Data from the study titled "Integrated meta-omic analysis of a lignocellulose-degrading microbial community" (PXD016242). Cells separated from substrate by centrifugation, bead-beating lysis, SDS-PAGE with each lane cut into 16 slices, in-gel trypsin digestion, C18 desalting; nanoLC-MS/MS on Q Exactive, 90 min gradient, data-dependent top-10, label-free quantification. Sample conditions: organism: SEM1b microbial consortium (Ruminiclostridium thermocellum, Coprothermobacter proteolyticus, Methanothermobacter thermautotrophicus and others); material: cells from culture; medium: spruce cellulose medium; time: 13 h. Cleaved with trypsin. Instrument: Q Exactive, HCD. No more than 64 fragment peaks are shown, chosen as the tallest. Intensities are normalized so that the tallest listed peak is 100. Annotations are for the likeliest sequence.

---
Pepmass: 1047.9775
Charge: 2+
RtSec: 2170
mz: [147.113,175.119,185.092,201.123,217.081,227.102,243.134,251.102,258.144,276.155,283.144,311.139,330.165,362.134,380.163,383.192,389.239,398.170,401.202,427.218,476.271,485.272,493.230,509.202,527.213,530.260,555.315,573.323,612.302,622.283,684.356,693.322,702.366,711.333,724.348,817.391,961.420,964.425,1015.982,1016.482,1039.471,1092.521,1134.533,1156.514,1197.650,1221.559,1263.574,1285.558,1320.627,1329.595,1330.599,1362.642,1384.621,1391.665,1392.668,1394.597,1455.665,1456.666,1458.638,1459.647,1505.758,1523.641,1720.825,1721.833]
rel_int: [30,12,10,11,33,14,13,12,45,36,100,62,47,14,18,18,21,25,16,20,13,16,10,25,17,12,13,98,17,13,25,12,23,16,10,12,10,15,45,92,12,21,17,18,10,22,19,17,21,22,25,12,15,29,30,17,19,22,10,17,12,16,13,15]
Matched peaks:
- 147.11: y1
- 185.09: internal PS
- 201.12: internal SL
- 217.08: internal SE
- 227.10: internal EP
- 243.13: internal EL
- 251.10: internal YS
- 258.14: y2-H2O
- 276.16: y2
- 283.14: a2
- 311.14: b2
- 330.17: internal SEL
- 380.16: b3-H2O
- 389.24: y3
- 398.17: b3
- 401.20: internal SELA
- 427.22: internal EPSL
- 476.27: y4
- 493.23: internal YSEL
- 509.20: b4-H2O
- 527.21: b4
- 555.32: y5-H2O
- 573.32: y5
- 622.28: b5-H2O
- 684.36: y6-H2O
- 693.32: b6-H2O
- 702.37: y6
- 711.33: b6
- 817.39: y7
- 961.42: b8
- 964.43: y8
- 1015.98: precursor-CH4SO²⁺
- 1016.48: precursor-CH4SO²⁺ 13C
- 1039.47: precursor-NH3²⁺
- 1134.53: y10
- 1221.56: y11-CH4SO
- 1285.56: y11
- 1320.63: y12-CH4SO
- 1329.60: b12-CH4SO
- 1330.60: b12-CH4SO 13C
- 1384.62: y12
- 1391.67: y13-CH4SO
- 1392.67: y13-CH4SO 13C
- 1455.67: y13
- 1456.67: y13 13C
- 1458.64: b13-CH4SO
- 1459.65: b13-CH4SO 13C
- 1720.83: y16-CH4SO
- 1721.83: y16-CH4SO 13C
Sequence: FYSELAVEGLM[Oxidation]DEPSLEK with a sodium ion in place of a proton (+21.982 Da); the site is not settled (strong)
Source protein: Extracellular solute-binding protein family 1 (Cthe_1020, A3DE73); Protein's organism: Acetivibrio thermocellus; Measured neutral mass: 2093.940 Da